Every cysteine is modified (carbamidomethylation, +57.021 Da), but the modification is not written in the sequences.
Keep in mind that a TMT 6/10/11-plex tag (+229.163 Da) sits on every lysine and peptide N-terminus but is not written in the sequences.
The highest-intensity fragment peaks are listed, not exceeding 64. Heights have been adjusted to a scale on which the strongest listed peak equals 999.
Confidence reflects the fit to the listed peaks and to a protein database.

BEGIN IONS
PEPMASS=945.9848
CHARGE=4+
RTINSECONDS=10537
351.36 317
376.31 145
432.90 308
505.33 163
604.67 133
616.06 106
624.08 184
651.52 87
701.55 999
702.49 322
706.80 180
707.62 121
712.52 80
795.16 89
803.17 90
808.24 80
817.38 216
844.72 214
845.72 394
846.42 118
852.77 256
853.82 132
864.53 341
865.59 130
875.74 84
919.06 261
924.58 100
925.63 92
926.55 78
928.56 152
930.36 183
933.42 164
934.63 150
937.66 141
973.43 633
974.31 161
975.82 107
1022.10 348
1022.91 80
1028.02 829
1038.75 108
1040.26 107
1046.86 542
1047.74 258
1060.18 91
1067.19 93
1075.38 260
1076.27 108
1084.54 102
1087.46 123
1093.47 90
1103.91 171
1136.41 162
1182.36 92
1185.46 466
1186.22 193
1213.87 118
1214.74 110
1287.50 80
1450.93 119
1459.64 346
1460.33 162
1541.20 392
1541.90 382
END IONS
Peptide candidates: not identified

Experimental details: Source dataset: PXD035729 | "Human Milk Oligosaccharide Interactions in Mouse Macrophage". The origin of the sample is Mus musculus. Conditions of this sample: strain: RAW 264.7; material: macrophage cells; extract: streptavidin enrichment of probe-crosslinked proteins. Proteins were cut into peptides with trypsin. The method of fragmentation was CID. Fragment m/z values are accurate only to about 0.5.